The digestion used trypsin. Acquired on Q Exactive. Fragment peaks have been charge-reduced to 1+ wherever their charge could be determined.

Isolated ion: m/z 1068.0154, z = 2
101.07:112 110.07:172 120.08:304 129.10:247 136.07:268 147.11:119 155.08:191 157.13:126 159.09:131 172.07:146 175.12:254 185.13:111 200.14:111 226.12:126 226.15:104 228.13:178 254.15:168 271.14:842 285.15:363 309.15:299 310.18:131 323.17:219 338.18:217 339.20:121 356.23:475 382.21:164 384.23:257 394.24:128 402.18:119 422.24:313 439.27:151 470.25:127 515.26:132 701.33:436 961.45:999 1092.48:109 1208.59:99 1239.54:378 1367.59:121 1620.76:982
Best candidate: VGNLMPGVQFMPYPHEYR
Confidence: high, 99%
Mods: none
Molecular formula: C98H143N25O25S2
Mass error: +1.6 ppm
Intensity explained: 76%
Bond coverage: 10 of 17
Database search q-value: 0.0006
Measured neutral mass: 2134.016 Da
Labelled peaks:
| m/z | ion |
|---|---|
| 961.45 | y(7) |
| 1620.76 | y(13) |
| 271.14 | b(3) |
| 356.23 | a(4) |
| 701.33 | y(5) |
| 1239.54 | y(9) |
| 285.15 | internal GNL |
| 120.08 | imm(F) |
| 136.07 | imm(Y) |
| 384.23 | b(4) |
| 175.12 | y(1) |
| 129.10 | a(2) |
| 338.18 | y(2) |
| 155.08 | internal PG |
| 228.13 | internal NL |
| 110.07 | imm(H) |
| 254.15 | internal PGV |
| 382.21 | internal PGVQ |
| 172.07 | internal GN |
| 515.26 | b(5) |
| 1367.59 | y(10) |
| 101.07 | imm(Q) |
| 200.14 | internal NL-CO |
| 1092.48 | y(8) |